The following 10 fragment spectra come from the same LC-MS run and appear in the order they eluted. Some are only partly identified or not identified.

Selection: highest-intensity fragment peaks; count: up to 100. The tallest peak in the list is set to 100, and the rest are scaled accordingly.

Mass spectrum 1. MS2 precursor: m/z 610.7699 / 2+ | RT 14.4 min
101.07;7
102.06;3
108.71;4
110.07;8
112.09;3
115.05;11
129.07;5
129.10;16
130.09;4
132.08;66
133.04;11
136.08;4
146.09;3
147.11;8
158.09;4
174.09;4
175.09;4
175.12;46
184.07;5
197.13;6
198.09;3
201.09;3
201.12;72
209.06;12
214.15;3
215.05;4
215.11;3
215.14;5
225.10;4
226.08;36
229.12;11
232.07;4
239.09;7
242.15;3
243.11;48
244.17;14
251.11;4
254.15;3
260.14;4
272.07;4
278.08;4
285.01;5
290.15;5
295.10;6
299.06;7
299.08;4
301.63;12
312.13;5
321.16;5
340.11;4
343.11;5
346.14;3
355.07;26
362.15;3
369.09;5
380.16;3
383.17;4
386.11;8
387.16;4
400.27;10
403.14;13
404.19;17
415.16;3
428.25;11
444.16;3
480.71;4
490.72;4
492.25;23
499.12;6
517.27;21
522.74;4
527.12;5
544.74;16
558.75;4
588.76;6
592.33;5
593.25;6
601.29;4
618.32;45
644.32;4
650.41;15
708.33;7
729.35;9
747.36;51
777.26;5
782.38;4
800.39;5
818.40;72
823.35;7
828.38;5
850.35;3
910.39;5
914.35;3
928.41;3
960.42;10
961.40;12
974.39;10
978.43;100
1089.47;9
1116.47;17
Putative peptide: NQC(cam)AETLNDR (almost certain)
Intensity explained: 51%
Residues whose order the peaks leave open: N1-Q2
Peak assignments: Imm-Q at 101.07, Imm-E at 102.06, Imm-R-NH3 at 112.09, Imm-C(cam) at 133.04, y1-NH3+ at 158.09, y1+ at 175.12, TL-H2O internal at 197.13, AE internal at 201.09, a2+ at 215.11, TL internal at 215.14, b2-H2O+ at 225.10, b2-NH3+ at 226.08, C(cam)A internal at 232.07, b2+ at 243.11, y2+ at 290.15, b3-NH3+ at 386.11, y3-NH3+ at 387.16, b3+ at 403.14, y3+ at 404.19, y8-H2O++ at 480.71, y4+ at 517.27, y9-H2O++ at 544.74, y5-NH3+ at 601.29, y5+ at 618.32, y6-H2O+ at 729.35, y6+ at 747.36, y7-H2O+ at 800.39, y7+ at 818.40, y8-H2O+ at 960.42, y8-NH3+ at 961.40, y8+ at 978.43, y9-NH3+ at 1089.47

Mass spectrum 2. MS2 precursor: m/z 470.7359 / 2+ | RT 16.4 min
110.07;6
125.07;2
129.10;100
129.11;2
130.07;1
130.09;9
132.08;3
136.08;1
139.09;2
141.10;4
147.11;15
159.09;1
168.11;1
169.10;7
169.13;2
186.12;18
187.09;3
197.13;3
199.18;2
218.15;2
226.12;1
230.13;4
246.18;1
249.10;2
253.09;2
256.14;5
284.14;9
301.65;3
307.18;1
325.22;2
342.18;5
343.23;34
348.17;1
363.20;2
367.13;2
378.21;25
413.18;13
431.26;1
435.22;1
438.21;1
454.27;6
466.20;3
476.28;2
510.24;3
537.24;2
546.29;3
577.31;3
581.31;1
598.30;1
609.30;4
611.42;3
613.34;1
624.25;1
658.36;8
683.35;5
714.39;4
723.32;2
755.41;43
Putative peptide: AWHDNVAK (highly likely)
Intensity explained: 39%
Residues whose order the peaks leave open: none
Peak assignments: Imm-H at 110.07, y1-H2O+ at 129.10, y1-NH3+ at 130.09, y1+ at 147.11, Imm-W at 159.09, y2+ at 218.15, a2+ at 230.13, y6++ at 342.18, y4+ at 431.26, y7++ at 435.22, y5+ at 546.29, b5+ at 624.25, y6+ at 683.35, b6+ at 723.32

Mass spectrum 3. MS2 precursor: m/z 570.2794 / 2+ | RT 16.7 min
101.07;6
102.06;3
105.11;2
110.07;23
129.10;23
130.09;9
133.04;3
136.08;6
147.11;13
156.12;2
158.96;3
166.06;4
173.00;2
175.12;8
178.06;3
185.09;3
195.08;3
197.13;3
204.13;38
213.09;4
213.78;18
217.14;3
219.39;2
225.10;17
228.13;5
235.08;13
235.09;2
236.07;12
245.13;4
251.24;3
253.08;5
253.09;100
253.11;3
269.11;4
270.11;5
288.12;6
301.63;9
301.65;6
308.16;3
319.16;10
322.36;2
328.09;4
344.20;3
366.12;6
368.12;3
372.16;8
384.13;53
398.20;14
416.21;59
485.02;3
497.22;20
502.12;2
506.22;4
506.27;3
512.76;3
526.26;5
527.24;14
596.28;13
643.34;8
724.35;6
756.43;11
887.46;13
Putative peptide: DHMIVQPN(deam)GK (almost certain)
Intensity explained: 77%
Source protein: C-type lectin domain family 11 member A (clec11a.L, A0A1L8FNA5)
Organism: Xenopus laevis
Residues whose order the peaks leave open: none
Peak assignments: Imm-Q at 101.07, Imm-H at 110.07, y1-H2O+ at 129.10, y1-NH3+ at 130.09, y1+ at 147.11, PN(deam)-CO internal at 185.09, y2+ at 204.13, PN(deam) internal at 213.09, MI-CO internal at 217.14, a2+ at 225.10, VQ internal at 228.13, b2-H2O+ at 235.08, MI internal at 245.13, b2+ at 253.09, HM internal at 269.11, PN(deam)G internal at 270.11, y3+ at 319.16, MIV internal at 344.20, b3-H2O+ at 366.12, b3+ at 384.13, y4-H2O+ at 398.20, y4+ at 416.21, b4+ at 497.22, y9++ at 512.76, y5-NH3+ at 527.24, b5+ at 596.28, y6+ at 643.34, b6+ at 724.35, y7+ at 756.43, y8+ at 887.46

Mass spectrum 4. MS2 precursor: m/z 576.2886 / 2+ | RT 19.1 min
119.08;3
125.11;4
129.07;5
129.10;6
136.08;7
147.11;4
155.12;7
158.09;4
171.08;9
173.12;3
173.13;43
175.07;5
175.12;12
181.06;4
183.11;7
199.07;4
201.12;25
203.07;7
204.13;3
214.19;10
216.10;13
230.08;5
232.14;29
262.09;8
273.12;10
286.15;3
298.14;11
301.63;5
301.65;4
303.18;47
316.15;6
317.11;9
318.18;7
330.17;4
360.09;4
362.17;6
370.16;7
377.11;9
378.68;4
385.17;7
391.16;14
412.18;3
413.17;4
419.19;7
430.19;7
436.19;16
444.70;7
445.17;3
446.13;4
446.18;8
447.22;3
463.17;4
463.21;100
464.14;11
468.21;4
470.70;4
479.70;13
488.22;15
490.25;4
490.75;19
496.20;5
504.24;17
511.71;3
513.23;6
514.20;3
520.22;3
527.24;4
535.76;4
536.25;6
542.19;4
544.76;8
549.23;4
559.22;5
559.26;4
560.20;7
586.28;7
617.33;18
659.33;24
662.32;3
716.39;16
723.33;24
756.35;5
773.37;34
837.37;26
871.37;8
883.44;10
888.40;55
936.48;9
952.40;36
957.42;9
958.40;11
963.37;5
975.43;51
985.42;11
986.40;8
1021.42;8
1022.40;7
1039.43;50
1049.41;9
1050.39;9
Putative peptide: TNGYVLGENGK (highly likely)
Intensity explained: 11%
Source protein: coagulation factor Xa (f10.L, Q6PAG2)
Organism: Xenopus laevis
Residues whose order the peaks leave open: T1-N2
Peak assignments: y1-H2O+ at 129.10, Imm-Y at 136.08, y1+ at 147.11, b2-NH3+ at 199.07, y2+ at 204.13, b2+ at 216.10, b3+ at 273.12, y3+ at 318.18, y4-NH3+ at 430.19, y4+ at 447.22, y5+ at 504.24, y6+ at 617.33, y7+ at 716.39, y9+ at 936.48

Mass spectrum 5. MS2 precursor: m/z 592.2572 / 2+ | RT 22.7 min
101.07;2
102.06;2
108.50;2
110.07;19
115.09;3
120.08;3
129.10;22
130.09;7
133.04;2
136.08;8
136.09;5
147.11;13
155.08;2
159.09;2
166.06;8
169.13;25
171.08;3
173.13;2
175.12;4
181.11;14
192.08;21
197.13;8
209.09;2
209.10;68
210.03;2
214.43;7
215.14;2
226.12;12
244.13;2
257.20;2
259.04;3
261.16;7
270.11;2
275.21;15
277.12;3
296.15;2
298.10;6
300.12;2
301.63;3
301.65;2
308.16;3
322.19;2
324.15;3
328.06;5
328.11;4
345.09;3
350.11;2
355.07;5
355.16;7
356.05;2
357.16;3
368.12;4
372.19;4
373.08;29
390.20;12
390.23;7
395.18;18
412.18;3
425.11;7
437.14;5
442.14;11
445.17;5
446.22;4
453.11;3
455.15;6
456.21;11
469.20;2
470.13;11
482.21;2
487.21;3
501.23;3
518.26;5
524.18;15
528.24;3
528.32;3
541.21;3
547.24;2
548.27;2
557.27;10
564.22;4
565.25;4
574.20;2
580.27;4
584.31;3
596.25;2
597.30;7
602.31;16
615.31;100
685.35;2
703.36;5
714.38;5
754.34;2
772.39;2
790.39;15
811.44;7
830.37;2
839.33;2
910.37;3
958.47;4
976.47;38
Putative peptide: C(pyrocam)DNPVPQEGGK (more likely than not)
Peak assignments: Imm-Q at 101.07, Imm-E at 102.06, y1-H2O+ at 129.10, y1-NH3+ at 130.09, y1+ at 147.11, y3-NH3+ at 244.13, b2+ at 259.04, y3+ at 261.16, y6++ at 308.16, a3+ at 345.09, b3-H2O+ at 355.07, PQE internal at 355.16, b3-NH3+ at 356.05, y4-H2O+ at 372.19, b3+ at 373.08, y4+ at 390.20, PQEG internal at 412.18, a4+ at 442.14, b4-NH3+ at 453.11, PQEGG internal at 469.20, b4+ at 470.13, y5-NH3+ at 501.23, y5+ at 518.26, y6-H2O+ at 597.30, y6+ at 615.31, y7+ at 714.38, y8+ at 811.44

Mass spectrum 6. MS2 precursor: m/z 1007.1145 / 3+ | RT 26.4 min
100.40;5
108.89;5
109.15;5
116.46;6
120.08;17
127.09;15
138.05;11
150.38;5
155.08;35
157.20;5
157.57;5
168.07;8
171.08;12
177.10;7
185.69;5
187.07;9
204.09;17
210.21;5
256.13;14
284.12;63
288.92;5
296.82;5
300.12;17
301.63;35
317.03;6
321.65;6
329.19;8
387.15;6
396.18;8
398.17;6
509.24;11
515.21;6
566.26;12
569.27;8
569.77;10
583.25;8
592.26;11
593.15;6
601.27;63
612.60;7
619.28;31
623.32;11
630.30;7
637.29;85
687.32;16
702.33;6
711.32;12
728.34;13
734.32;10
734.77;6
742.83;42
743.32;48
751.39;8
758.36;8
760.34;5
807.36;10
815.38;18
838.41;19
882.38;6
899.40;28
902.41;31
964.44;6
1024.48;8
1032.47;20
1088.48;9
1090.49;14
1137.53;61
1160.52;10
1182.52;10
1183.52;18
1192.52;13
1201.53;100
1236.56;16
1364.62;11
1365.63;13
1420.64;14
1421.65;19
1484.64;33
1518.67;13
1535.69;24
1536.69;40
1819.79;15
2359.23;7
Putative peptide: GPP(ox)GPSGAP(ox)GPQGFQGNPGEP(ox)GESGAGGPM(ox)GPR (more likely than not)
Peak assignments: Imm-F at 120.08, a2+ at 127.09, b2+ at 155.08, P(ox)G internal at 171.08, GE internal at 187.07, PGE internal at 284.12, GEP(ox) internal at 300.12, y3+ at 329.19, P(ox)GES internal at 387.15, P(ox)GPQ internal at 396.18, NPGE internal at 398.17, b6+ at 509.24, P(ox)GESGA internal at 515.21, b7+ at 566.26, y13-CH4SO++ at 569.27, y13-CH4SO++ M+1 at 569.77, y13-H2O++ at 592.26, y13++ at 601.27, b8-H2O+ at 619.28, y7-CH4SO+ at 623.32, y6+ at 630.30, b8+ at 637.29, y7+ at 687.32, y16-NH3++ at 734.32, y16++ at 742.83, y16++ M+1 at 743.32, y9-CH4SO+ at 751.39, y8+ at 758.36, b10+ at 807.36, y9+ at 815.38, y10-CH4SO+ at 838.41, y10+ at 902.41, y12-CH4SO+ at 1024.48, b12+ at 1032.47, y12+ at 1088.48, y13-CH4SO+ at 1137.53, y13-H2O+ at 1183.52, y13+ at 1201.53, b14+ at 1236.56, b15+ at 1364.62, b15+ M+1 at 1365.63, y16-CH4SO+ at 1420.64, b16+ at 1421.65, y16+ at 1484.64, b17-NH3+ at 1518.67, b17+ at 1535.69, b17+ M+1 at 1536.69

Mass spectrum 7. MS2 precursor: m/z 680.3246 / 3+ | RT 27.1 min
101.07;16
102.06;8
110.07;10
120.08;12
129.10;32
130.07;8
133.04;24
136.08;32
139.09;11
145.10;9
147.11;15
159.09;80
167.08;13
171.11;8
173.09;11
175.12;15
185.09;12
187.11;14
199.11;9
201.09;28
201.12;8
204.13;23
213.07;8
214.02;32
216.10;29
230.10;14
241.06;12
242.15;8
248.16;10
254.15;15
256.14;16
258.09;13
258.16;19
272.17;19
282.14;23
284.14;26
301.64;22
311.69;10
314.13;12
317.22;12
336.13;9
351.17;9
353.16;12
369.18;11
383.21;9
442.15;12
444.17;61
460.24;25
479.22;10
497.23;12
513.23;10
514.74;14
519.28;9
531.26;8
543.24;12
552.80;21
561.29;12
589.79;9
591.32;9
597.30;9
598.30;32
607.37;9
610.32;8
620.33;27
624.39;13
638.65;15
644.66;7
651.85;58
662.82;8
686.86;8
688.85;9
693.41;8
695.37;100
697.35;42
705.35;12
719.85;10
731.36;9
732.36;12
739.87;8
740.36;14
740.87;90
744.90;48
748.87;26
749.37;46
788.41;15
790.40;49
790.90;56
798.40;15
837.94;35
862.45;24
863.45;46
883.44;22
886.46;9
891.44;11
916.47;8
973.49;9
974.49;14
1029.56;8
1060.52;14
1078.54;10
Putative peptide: C(cam)PWVSP(ox)TPAENC(cam)PVRPR (about even) / C(cam)PW(ox)VSPTPAENC(cam)PVRPR (less likely)
Peak assignments, assuming the first: Imm-E at 102.06, a1+ at 133.04, Imm-W at 159.09, y1+ at 175.12, a2+ at 230.10, b2+ at 258.09, y2+ at 272.17, PWV internal at 383.21, b3+ at 444.17, b4+ at 543.24, y10-NH3++ at 589.79, y10++ at 598.30, y5-NH3+ at 607.37, y5+ at 624.39, y12++ at 705.35, y13-H2O++ at 739.87, y13-H2O++ M+1 at 740.36, y13++ at 748.87, y13++ M+1 at 749.37, y14++ at 798.40, y15++ at 891.44

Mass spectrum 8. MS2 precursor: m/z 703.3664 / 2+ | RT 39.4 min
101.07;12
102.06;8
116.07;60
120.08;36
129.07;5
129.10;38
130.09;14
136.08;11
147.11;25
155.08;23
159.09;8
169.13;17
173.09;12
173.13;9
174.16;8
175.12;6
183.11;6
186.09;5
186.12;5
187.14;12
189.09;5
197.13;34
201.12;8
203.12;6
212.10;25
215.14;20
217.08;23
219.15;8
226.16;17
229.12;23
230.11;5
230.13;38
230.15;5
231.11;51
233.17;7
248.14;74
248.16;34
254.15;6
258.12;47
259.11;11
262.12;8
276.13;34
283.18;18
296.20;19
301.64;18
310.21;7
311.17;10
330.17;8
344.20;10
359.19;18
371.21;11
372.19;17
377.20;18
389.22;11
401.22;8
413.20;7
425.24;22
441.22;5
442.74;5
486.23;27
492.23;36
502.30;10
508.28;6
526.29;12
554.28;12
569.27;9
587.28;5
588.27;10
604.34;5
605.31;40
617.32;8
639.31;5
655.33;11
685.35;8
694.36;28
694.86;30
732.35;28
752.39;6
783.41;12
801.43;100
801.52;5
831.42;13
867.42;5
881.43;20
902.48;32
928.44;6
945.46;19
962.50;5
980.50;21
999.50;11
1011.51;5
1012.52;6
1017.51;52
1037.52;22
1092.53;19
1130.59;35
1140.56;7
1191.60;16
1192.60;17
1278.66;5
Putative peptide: LTVFNVN(deam)DNQIK (almost certain)
Intensity explained: 23%
Residues whose order the peaks leave open: L1-T2, N9-I11
Peak assignments: Imm-Q at 101.07, Imm-F at 120.08, y1-H2O+ at 129.10, y1-NH3+ at 130.09, y1+ at 147.11, a2+ at 187.14, b2-H2O+ at 197.13, b2+ at 215.14, b3-H2O+ at 296.20, y4+ at 502.30, y5+ at 617.32, parent-H2O++ at 694.36, parent-NH3++ at 694.86, y6+ at 732.35, y7+ at 831.42, y8-NH3+ at 928.44, y8+ at 945.46, y9+ at 1092.53, y10+ at 1191.60, y10+ M+1 at 1192.60

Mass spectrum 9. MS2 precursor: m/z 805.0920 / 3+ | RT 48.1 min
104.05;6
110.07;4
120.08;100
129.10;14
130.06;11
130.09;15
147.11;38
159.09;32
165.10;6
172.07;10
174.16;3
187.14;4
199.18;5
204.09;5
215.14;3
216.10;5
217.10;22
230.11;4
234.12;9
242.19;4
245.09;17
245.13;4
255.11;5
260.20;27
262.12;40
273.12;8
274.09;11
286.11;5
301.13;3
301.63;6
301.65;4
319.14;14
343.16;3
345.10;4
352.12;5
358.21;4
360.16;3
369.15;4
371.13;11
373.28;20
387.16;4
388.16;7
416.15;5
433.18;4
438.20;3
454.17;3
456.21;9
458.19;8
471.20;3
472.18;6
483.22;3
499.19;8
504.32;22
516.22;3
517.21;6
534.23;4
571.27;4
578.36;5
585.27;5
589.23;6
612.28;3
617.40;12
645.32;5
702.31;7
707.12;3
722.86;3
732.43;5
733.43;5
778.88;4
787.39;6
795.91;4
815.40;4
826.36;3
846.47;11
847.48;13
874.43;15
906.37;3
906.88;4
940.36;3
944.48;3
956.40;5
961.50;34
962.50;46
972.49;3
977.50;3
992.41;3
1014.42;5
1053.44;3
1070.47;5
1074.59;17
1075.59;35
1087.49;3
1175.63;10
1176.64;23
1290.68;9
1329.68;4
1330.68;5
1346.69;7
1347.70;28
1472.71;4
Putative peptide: VIRHPN(deam)YNSRTIDNDIMLIK (about even) / VIRHPNYN(deam)SRTIDNDIMLIK (about even)
Peak assignments, assuming the first: Imm-M at 104.05, Imm-H at 110.07, y1-H2O+ at 129.10, y1-NH3+ at 130.09, y1+ at 147.11, y3++ at 187.14, y2-H2O+ at 242.19, y2+ at 260.20, IDN internal at 343.16, DND internal at 345.10, IML internal at 358.21, DIM internal at 360.16, y3+ at 373.28, IDND internal at 458.19, y4+ at 504.32, y5+ at 617.40, y6+ at 732.43, y7+ at 846.47, y8+ at 961.50, b8-H2O+ at 977.50, y9+ at 1074.59, y10+ at 1175.63

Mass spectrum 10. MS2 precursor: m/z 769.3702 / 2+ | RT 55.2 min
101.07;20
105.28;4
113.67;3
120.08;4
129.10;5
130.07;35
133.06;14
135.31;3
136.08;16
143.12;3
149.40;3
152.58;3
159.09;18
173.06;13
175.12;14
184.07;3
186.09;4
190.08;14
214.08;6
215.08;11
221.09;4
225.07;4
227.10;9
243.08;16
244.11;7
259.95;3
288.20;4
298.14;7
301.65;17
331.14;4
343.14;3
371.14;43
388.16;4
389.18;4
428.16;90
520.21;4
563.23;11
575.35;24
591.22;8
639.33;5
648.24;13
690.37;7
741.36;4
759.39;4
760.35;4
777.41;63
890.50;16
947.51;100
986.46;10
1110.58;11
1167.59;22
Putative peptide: C(pyrocam)VQGYGISDSSLLR (more likely than not)
Peak assignments: Imm-Q at 101.07, Imm-Y at 136.08, y1+ at 175.12, QG internal at 186.09, a2+ at 215.08, GY internal at 221.09, b2+ at 243.08, y2+ at 288.20, a3+ at 343.14, b3+ at 371.14, b4+ at 428.16, a5+ at 563.23, y5+ at 575.35, b5+ at 591.22, y12-H2O++ at 639.33, b6+ at 648.24, y6+ at 690.37, y7-H2O+ at 759.39, y7+ at 777.41, y8+ at 890.50, y9+ at 947.51, y10+ at 1110.58, y11+ at 1167.59

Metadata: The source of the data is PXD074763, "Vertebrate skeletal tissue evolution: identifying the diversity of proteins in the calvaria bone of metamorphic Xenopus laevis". Species of origin: Xenopus laevis. The sample: material: calvaria bone (frontoparietal); time: stage NF60 (metamorphic tadpole). Proteolysis was carried out with trypsin. The spectra come from Q Exactive HF-X, and fragmentation was by HCD.